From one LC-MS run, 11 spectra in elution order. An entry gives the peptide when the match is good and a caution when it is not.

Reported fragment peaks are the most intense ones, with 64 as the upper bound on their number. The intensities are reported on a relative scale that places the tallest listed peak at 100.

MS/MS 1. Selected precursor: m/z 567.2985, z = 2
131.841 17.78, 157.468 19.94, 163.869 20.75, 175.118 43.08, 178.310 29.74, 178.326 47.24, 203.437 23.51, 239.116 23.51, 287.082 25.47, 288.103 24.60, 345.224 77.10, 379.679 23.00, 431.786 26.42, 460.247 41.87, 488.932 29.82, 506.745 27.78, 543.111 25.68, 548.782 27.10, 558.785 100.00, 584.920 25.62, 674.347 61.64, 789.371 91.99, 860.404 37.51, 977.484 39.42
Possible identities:
* RLTSTDDAVR	0.90
Bonds covered: 5 of 9
Stretches of unproven order: L2-D6
Peak assignments:
mz,ion
558.79,parent-NH3^2+
789.37,b7
345.22,y3
674.35,b6
175.12,y1
460.25,y4
977.48,y9
860.40,b8

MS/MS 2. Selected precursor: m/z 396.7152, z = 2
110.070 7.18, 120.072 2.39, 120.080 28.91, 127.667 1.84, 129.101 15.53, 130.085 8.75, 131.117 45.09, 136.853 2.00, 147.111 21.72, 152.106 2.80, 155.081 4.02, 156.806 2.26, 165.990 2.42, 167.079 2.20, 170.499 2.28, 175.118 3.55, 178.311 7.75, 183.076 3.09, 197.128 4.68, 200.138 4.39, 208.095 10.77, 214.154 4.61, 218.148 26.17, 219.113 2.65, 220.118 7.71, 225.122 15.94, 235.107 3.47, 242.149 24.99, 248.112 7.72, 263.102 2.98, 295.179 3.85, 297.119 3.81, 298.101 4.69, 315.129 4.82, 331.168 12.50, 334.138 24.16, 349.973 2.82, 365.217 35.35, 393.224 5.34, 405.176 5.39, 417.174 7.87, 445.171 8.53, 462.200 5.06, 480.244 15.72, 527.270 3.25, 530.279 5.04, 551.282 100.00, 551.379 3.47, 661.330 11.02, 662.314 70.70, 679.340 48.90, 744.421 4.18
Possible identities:
* LQADFAK	0.98
Bonds covered: 6 of 6
Stretches of unproven order: none
Peak assignments:
mz,ion
551.28,y5
662.31,y6-NH3
679.34,y6
365.22,y3
120.08,immonium F
218.15,y2
242.15,b2
334.14,int. ADF
147.11,y1
225.12,b2-NH3
480.24,y4
129.10,y1-H2O
331.17,y6-H2O^2+
661.33,y6-H2O
130.09,y1-NH3
405.18,int. ADFA
462.20,int. QADF
315.13,int. QAD
214.15,a2
200.14,y2-H2O
295.18,b3-H2O
235.11,int. DF-CO
263.10,int. DF
219.11,int. FA

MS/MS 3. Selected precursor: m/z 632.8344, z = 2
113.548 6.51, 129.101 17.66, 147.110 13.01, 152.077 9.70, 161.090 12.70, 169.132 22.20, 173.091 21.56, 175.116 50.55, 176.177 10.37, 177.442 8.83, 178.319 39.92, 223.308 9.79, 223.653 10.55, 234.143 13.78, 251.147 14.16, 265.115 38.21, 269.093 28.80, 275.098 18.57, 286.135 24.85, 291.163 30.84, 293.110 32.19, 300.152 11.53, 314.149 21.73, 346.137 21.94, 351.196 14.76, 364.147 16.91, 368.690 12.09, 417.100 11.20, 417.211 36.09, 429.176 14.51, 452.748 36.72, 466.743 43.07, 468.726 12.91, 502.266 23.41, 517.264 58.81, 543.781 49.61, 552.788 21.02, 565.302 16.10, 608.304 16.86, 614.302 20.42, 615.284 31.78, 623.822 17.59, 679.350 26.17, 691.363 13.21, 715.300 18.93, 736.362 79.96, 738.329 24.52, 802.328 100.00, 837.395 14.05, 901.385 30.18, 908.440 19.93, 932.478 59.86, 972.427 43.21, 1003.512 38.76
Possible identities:
* HLQTQAGPVATAA	0.90
Bonds covered: 8 of 12
Stretches of unproven order: H1-L2, Q3-Q5
Peak assignments:
mz,ion
736.36,b7
932.48,b9
543.78,b11-H2O^2+
466.74,b9^2+
1003.51,b10
417.21,b8^2+
679.35,b6
502.27,b10^2+
552.79,b11^2+
623.82,parent-H2O^2+
608.30,b5
251.15,b2
161.09,y2
368.69,b7^2+

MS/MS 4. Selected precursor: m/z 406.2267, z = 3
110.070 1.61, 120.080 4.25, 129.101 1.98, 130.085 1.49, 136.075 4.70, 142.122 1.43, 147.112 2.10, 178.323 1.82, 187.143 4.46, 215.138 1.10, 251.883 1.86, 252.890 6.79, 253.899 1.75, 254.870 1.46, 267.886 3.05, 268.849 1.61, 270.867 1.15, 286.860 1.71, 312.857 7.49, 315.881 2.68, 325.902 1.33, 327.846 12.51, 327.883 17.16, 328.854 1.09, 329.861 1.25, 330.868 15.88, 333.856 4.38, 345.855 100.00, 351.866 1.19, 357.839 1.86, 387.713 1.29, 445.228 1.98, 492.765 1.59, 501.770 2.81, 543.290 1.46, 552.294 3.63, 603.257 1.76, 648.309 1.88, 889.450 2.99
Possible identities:
* LTLDFHTNKK	0.90
Bonds covered: 5 of 9
Stretches of unproven order: F5-K9
Peak assignments:
mz,ion
187.14,a2
120.08,immonium F
552.29,y9^2+
889.45,y7
501.77,y8^2+
147.11,y1
129.10,y1-H2O
445.23,y7^2+
110.07,immonium H
492.77,y8-H2O^2+
130.09,y1-NH3
543.29,y9-H2O^2+
387.71,y6^2+
215.14,b2

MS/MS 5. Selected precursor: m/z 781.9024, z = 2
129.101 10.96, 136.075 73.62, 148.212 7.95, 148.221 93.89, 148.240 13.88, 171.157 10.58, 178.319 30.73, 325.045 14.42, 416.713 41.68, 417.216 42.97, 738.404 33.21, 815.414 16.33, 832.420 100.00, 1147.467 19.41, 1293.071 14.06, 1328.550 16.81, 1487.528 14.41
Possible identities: unknown

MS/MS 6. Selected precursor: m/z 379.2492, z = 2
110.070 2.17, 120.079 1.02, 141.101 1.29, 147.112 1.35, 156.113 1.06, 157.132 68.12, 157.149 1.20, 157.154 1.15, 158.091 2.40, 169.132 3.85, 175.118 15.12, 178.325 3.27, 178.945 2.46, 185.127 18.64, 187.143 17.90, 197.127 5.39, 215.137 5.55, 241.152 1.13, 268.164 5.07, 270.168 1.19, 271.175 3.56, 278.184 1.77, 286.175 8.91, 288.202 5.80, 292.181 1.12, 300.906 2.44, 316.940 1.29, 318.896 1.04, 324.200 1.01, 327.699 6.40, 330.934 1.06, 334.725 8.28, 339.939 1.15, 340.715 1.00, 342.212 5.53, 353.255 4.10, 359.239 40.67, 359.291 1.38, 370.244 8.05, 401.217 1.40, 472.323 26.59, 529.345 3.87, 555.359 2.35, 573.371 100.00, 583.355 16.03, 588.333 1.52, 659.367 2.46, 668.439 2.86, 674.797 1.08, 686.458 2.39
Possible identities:
* ALTLALR	0.60
* ALTIAIR	0.35
Leucine and isoleucine cannot be told apart here.
Peak assignments, assuming the first:
mz,ion
573.37,y5
157.13,a2
359.24,y3
472.32,y4
185.13,b2
187.14,int. LT-CO
175.12,y1
286.18,b3
334.73,y6-H2O^2+
370.24,parent-H2O^2+
288.20,y2
215.14,int. LT
342.21,y3-NH3
197.13,int. LT-H2O
268.16,b3-H2O
271.18,y2-NH3
668.44,y6-H2O
158.09,y1-NH3
686.46,y6
555.36,y5-H2O
278.18,y5-H2O^2+

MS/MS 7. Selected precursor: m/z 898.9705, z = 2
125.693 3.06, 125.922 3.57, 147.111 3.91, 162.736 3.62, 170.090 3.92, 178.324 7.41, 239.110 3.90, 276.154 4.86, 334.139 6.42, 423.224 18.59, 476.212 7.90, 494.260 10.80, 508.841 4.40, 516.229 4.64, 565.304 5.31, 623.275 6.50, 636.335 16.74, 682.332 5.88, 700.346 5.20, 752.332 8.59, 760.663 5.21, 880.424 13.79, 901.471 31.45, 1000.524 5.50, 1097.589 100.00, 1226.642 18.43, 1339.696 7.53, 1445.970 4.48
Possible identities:
* LADGTLEPVPETTAGVAR	0.90
Bonds covered: 5 of 17
Stretches of unproven order: L1-T5, P10-R18
Peak assignments:
mz,ion
1097.59,y11
901.47,y9
423.22,int. EPVP
1226.64,y12
1339.70,y13
682.33,b7-H2O
1000.52,y10
700.35,b7

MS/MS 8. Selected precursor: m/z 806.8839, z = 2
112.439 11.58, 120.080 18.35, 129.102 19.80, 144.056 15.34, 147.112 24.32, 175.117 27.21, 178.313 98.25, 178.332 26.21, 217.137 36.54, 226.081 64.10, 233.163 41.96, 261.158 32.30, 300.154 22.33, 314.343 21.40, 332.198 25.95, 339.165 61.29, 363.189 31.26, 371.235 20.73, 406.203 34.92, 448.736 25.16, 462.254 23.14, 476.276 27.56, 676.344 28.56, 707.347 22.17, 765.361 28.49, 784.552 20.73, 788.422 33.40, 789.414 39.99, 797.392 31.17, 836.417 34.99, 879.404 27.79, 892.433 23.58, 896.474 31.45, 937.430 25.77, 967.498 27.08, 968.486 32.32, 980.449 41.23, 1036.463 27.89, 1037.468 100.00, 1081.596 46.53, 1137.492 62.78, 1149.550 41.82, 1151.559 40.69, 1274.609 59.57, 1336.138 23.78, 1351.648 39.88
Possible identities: not identified

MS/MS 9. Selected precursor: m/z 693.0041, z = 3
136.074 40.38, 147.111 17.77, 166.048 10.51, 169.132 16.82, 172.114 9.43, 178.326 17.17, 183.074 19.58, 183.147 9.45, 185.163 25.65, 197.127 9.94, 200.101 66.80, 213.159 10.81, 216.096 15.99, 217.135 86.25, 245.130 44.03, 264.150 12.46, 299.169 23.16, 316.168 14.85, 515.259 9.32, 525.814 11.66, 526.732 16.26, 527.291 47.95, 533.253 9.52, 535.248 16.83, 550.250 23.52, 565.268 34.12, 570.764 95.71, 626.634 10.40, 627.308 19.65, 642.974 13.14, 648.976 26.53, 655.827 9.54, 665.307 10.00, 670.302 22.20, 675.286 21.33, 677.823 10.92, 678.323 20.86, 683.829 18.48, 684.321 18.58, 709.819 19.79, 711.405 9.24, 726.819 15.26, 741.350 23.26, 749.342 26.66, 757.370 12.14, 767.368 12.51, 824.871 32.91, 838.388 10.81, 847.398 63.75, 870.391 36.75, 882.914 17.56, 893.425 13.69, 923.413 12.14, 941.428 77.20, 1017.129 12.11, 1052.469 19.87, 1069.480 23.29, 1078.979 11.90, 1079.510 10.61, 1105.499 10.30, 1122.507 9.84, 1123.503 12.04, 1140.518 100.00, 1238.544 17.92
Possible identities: no confident match

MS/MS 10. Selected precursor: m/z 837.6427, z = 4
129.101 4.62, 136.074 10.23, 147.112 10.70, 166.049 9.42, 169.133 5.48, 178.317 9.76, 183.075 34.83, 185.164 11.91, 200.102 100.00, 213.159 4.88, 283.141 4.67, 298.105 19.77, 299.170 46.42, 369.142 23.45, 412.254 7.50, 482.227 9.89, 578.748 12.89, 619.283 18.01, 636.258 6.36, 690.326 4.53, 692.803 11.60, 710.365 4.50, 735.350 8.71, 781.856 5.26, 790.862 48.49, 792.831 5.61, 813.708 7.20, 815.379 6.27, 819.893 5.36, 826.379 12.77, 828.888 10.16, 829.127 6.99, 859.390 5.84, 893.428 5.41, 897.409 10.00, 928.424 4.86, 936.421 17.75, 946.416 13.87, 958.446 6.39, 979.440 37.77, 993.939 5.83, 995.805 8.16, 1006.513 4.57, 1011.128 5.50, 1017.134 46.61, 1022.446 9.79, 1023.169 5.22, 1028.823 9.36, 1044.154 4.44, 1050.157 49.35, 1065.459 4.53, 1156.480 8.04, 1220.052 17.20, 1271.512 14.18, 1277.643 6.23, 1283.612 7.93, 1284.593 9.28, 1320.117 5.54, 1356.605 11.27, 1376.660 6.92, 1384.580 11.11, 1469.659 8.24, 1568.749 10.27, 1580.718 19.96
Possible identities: unidentified

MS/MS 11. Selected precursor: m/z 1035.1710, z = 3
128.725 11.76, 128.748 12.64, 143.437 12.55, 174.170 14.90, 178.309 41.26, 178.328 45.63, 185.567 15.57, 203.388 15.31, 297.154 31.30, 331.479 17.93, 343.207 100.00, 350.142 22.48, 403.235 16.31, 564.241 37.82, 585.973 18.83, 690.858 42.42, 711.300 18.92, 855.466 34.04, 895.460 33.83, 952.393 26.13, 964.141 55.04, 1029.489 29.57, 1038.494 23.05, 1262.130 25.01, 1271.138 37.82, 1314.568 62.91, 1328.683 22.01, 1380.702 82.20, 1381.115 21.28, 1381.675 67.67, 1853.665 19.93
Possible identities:
* [Acetyl]-TAPHDPYQYAQPAAGLPQYHGLQVDPAR	0.60
Peak assignments:
mz,ion
343.21,y3
1380.70,y12
1314.57,b11
690.86,y12^2+
564.24,b5
855.47,y8
895.46,y17^2+
297.15,int. AQP
1029.49,parent-NH3^3+
1262.13,y23-NH3^2+

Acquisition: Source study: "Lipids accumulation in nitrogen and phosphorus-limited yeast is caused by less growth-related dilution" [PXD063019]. The study's record names Yarrowia lipolytica and Rhodotorula toruloides. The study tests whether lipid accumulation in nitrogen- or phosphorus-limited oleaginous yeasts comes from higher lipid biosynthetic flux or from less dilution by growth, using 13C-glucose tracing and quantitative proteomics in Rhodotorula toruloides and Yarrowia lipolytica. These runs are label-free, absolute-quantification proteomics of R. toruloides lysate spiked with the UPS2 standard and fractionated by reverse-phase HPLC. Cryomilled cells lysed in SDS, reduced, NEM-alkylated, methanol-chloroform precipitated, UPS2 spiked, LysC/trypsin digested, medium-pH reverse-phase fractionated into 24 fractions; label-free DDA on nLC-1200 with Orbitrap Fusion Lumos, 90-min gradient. Sample conditions: strain: IFO0880; material: cells; method: label-free data-dependent acquisition, Orbitrap Fusion Lumos. The protease used was trypsin. Dissociation method: HCD.